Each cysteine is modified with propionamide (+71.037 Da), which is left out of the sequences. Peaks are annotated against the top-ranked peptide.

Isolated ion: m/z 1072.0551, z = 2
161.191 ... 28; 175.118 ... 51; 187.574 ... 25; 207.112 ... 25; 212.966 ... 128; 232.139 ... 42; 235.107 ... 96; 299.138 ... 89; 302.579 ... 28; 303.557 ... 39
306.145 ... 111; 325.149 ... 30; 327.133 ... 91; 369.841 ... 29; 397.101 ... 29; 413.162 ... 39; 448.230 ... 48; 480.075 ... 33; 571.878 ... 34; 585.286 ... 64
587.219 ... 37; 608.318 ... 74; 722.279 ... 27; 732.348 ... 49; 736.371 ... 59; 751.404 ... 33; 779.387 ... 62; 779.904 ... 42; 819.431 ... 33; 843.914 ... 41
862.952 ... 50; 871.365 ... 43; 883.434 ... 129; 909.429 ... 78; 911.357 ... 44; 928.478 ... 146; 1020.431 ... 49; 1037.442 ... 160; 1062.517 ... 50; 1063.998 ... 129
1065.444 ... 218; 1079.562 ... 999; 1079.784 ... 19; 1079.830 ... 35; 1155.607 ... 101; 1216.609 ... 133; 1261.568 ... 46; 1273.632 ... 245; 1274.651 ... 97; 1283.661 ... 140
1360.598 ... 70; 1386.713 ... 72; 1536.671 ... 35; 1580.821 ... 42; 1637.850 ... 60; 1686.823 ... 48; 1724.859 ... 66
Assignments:
175.118  y1 +R
448.230  y3 +WS
585.286  y4 +H
732.348  y5 +F
928.478  y7 +PV
1155.607  y10 +GGL
1283.661  y11 +Q
1580.821  y14 +PTV
1637.850  y15 +G
819.431  y15++
1724.859  y16 +S
862.952  y16++
235.107  b2 +AY
306.145  b3 +A
207.112  a2
Candidates, best first:
  AYAISGPTVQGGLPVFHWSR | 99%
Modifications: none; Elemental formula: C100H147N27O26; Calculated monoisotopic mass: 2142.1011 Da; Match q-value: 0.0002; Source protein: Phospholipase B-like 1 (PLBD1, Q9GL30); Location: 502-521; Organism: Bos taurus; Residues the ladder does not order: A1-Y2, P7-V9, G11-L13, P14-V15, W18-S19

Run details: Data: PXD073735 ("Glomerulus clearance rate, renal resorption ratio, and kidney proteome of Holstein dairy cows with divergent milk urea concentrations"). The sample originates from Bos taurus. The sample: strain: German Holstein; material: kidney cortex and medulla; medium: total mixed ration, 15% crude protein. The sample was digested using trypsin. The instrument used was Q Exactive HF.